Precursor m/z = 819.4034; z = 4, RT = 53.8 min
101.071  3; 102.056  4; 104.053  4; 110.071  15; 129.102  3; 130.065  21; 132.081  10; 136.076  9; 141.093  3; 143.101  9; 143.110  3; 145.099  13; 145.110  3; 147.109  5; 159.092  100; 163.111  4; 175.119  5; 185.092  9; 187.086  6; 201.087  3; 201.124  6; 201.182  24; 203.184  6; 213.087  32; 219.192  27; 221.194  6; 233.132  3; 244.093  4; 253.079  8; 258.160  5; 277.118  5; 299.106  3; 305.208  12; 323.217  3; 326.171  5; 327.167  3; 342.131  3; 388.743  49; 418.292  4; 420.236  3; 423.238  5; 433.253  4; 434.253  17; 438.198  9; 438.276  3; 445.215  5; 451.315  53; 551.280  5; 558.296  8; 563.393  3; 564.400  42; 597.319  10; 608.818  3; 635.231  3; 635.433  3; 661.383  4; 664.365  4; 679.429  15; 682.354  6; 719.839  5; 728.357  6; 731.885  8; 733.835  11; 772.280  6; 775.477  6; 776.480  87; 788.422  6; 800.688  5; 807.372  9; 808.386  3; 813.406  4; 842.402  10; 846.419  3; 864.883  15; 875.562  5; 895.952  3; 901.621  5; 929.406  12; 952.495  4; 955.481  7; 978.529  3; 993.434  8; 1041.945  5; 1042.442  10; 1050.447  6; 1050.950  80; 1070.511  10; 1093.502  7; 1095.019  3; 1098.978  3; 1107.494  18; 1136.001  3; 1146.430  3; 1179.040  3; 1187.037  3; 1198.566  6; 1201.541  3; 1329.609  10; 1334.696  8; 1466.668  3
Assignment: [iTRAQ8plex]-EYMNIDQMHFDEQDIWVPDIK[iTRAQ8plex]
Posterior probability: 0.99
Not ruled out: none in contention
Chemical formula: C133[13C]14H220N34[15N]2O44S2 | Monoisotopic mass: 3273.5936 Da | Matched intensity: 65% | Backbone bonds with an ion: 20 of 20 | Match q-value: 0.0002 | Protein: Putative acetylcholine receptor subunit alpha-type acr-16-like (C7M84_024377, A0A3R7QXW0) | Residues: 90-110 | Measured neutral mass: 3273.584 Da | Residues the ladder does not order: none
Fragment matches:
* 451.315 = y1
* 564.400 = y2
* 679.429 = y3
* 776.480 = y4
* 388.743 = y4 2+
* 438.276 = y5 2+
* 434.253 = b1
* 597.319 = b2
* 728.357 = b3
* 842.402 = b4
* 955.481 = b5
* 1070.511 = b6
* 1198.566 = b7
* 1329.609 = b8
* 1466.668 = b9
* 733.835 = b9 2+
* 807.372 = b10 2+
* 864.883 = b11 2+
* 929.406 = b12 2+
* 993.434 = b13 2+
* 1050.950 = b14 2+
* 1107.494 = b15 2+
* 1041.945 = b14-H2O 2+
* 1042.442 = b14-NH3 2+
* 1098.978 = b15-NH3 2+
* 185.092 = internal PD-CO
* 213.087 = internal PD
* 244.093 = internal DQ
* 326.171 = internal PDI
* 101.071 = Q immonium
* 102.056 = E immonium
* 104.053 = M immonium
* 110.071 = H immonium
* 136.076 = Y immonium
* 159.092 = W immonium

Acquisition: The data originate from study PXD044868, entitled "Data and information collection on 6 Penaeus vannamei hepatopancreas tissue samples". The specimen is from Penaeus vannamei. Experimental condition: material: hepatopancreas; treatment: white spot syndrome virus infection; time: 12 h post infection. Digested with trypsin. Acquired on Q Exactive HF.